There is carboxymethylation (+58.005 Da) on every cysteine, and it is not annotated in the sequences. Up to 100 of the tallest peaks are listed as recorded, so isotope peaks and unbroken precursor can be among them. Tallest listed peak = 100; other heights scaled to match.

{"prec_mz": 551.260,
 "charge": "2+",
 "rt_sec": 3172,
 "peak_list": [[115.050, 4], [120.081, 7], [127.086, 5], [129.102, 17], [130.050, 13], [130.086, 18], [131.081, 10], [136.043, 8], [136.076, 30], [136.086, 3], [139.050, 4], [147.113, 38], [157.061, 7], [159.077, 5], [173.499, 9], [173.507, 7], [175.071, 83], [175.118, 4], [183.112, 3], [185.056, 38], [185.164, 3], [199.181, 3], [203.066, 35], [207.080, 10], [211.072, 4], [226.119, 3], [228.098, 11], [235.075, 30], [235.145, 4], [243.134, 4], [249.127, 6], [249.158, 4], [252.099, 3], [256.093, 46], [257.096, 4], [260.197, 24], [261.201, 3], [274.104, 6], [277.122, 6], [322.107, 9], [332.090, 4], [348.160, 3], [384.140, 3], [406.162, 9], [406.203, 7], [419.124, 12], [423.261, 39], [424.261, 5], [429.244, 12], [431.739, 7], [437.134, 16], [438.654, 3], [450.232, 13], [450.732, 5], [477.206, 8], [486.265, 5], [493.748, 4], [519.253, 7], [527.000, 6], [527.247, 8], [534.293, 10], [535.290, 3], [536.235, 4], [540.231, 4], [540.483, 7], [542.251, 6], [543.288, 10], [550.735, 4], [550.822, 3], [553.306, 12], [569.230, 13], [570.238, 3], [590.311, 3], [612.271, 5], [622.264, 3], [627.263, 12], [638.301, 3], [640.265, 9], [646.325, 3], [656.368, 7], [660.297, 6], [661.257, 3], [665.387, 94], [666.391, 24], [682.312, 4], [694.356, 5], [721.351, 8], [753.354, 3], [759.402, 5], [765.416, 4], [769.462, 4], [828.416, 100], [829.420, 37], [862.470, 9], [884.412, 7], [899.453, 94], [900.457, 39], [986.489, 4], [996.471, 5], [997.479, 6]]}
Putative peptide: DSAM[+31.9898]LEYLK
Match confidence: 90%
Modified residues: dioxidation on M4; Formula: C47H76N10O18S; Theoretical neutral mass: 1100.5060 Da; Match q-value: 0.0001; Order not fixed by the main ion series: L5-E6
Labelled peaks: y6 828.416 | y7 899.453 | y5 665.387 | a2 175.071 | b3-H2O 256.093 | y3 423.261 | y7 13C 900.457 | b2-H2O 185.056 | y1 147.113 | y6 13C 829.420 | b2 203.066 | int(AM[+31.9898]) 235.075 | immonium Y 136.076 | y5 13C 666.391 | y2 260.197 | y1-NH3 130.086 | y1-H2O 129.102 | b4 437.134 | int(M[+31.9898]LEY) 569.230 | y7^2+ 450.232 | b4-H2O 419.124 | int(SA-CO) 131.081 | int(AM[+31.9898]-CO) 207.080 | y4-H2O 534.293 | int(M[+31.9898]LE) 406.162 | int(SAM[+31.9898]) 322.107 | y6-NH3^2+ 406.203 | precursor-H2O^2+ 542.251 | int(M[+31.9898]L) 277.122 | b3 274.104 | int(M[+31.9898]L-CO) 249.127 | int(SA) 159.077 | y3 13C 424.261 | y7^2+ 13C 450.732 | int(LE) 243.134 | y8 986.489 | y8^2+ 493.748 | b3-H2O 13C 257.096 | int(M[+31.9898]LEY) 13C 570.238 | int(AM[+31.9898]L) 348.160 | y2 13C 261.201

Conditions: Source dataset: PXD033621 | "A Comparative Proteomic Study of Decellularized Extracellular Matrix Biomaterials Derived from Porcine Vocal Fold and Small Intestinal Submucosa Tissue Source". The sample comes from Sus scrofa. The sample: material: small intestinal submucosa; treatment: decellularized (commercial). The protein sample was treated with trypsin for digestion. Spectrometer: Orbitrap Fusion.